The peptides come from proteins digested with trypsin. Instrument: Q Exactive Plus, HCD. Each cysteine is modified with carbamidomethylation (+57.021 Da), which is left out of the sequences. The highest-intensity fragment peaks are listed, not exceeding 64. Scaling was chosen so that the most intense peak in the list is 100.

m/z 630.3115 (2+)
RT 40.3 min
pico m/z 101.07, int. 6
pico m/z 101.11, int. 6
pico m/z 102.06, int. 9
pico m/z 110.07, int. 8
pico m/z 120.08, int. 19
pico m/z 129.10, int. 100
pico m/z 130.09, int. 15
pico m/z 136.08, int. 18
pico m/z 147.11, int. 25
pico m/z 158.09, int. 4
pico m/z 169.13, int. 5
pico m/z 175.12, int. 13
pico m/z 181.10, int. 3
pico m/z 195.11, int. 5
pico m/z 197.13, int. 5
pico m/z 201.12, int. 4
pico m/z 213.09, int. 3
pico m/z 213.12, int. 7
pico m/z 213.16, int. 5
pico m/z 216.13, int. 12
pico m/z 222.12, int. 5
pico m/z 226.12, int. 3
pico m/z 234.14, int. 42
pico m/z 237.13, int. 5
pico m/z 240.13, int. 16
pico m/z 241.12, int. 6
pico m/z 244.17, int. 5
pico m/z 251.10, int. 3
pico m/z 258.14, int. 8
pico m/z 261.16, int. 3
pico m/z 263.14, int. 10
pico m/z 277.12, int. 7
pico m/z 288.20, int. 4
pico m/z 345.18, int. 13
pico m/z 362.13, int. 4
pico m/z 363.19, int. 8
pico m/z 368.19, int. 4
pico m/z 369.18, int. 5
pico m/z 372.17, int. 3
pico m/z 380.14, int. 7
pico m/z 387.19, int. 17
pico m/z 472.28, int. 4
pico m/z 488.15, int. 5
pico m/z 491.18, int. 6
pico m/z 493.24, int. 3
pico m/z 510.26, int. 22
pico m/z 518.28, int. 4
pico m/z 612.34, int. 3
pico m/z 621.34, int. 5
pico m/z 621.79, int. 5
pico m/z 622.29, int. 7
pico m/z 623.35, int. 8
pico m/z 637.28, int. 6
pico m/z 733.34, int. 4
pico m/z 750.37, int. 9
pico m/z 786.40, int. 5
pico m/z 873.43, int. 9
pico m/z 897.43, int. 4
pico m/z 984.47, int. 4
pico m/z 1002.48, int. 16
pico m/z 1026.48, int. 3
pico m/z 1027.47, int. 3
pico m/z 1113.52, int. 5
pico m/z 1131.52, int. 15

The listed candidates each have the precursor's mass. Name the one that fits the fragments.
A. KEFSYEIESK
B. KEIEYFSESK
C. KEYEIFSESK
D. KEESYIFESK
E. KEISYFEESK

D, i.e. KEESYIFESK. The b and y ion matches total 9 for A, 9 for B, 9 for C, 15 for D and 9 for E.

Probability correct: 0.99
Assigned peaks: 101.11 is a1, 102.06 is immonium E, 120.08 is immonium F, 129.10 is y1-18, 130.09 is y1-17, 136.08 is immonium Y, 147.11 is y1, 216.13 is y2-18, 234.14 is y2, 240.13 is b2-18, 241.12 is b2-17, 251.10 is int(SY), 258.14 is b2, 261.16 is int(IF), 277.12 is int(FE), 345.18 is y3-18, 362.13 is int(ESY-18), 363.19 is y3, 369.18 is b3-18, 380.14 is int(ESY), 387.19 is b3, 510.26 is y4, 621.79 is prec-17^2+, 622.29 is prec-17^2+ iso1, 637.28 is b5, 733.34 is b6-17, 750.37 is b6, 786.40 is y6, 873.43 is y7, 897.43 is b7, 984.47 is y8-18, 1002.48 is y8, 1026.48 is b8, 1113.52 is b9, 1131.52 is y9